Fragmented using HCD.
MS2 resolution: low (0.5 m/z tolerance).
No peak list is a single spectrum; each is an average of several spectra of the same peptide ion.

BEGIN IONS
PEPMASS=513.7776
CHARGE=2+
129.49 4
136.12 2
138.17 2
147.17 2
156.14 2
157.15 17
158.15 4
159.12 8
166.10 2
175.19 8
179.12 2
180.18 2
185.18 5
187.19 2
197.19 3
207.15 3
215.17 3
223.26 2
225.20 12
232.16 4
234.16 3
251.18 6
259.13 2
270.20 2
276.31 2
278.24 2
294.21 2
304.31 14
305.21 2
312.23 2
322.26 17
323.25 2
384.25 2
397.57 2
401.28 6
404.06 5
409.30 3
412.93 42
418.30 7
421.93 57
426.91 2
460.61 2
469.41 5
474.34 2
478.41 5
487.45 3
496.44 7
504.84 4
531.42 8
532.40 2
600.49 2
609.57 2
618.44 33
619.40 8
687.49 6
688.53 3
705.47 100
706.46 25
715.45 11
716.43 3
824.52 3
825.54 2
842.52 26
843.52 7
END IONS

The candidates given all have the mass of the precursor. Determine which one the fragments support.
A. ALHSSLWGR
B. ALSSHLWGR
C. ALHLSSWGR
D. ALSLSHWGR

Option A, ALHSSLWGR.

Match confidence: confident, 99%
Ions assigned: 157.15: y1-H2O or a2 | 159.12: imm W | 175.19: y1 | 185.18: b2 | 215.17: y2-NH3 | 232.16: y2 | 294.21: a3 | 304.31: b3-H2O | 322.26: b3 | 401.28: y3-NH3 | 409.30: b4 | 412.93: y7-H2O++ | 418.30: y3 | 421.93: y7++ | 496.44: b5 | 504.84: precursor-H2O++ | 531.42: y4 | 532.40: y4 13C | 600.49: y5-H2O | 618.44: y5 | 619.40: y5 13C | 687.49: y6-H2O | 688.53: y6-H2O 13C | 705.47: y6 | 706.46: y6 13C | 842.52: y7 | 843.52: y7 13C